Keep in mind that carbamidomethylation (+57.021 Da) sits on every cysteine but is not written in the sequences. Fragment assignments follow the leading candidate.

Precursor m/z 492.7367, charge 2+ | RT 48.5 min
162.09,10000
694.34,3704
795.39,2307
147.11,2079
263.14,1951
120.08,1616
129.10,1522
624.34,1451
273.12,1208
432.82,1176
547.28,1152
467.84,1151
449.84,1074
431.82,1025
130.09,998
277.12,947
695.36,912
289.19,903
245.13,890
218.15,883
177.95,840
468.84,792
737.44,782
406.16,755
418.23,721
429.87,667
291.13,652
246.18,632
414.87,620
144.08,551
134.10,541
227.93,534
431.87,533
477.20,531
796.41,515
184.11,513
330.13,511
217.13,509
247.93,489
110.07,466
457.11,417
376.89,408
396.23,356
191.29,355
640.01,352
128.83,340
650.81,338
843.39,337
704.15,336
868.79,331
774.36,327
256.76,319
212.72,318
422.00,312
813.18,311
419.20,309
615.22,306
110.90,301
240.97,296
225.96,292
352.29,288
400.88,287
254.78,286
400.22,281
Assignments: 147.11 y1; 218.15 y2; 289.19 y3; 418.23 y4; 547.28 y5; 694.34 y6; 795.39 y7; 291.13 b2; 129.10 y1-H2O; 130.09 y1-NH3; 400.22 y4-H2O; 273.12 b2-H2O; 162.09 a1; 263.14 a2; 277.12 internal FE; 330.13 internal EEA; 120.08 imm(F)
Plausible peptides:
1. [Acetyl]-FTFEEAAK (prob. 0.99)
Modified residues: acetylation on the N-terminus | Theoretical neutral mass: 983.4600 Da | Precursor error: -1.2 ppm | Share of listed intensity explained: 55% | Bonds covered: 7 of 7 | Protein match: Versican core protein (VCAN, P13611) | Protein positions: 261-268 | Organism: Homo sapiens | Precursor neutral mass: 983.459 Da

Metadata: The sample was taken from Homo sapiens. Cleaved with trypsin. The fragments were produced by HCD.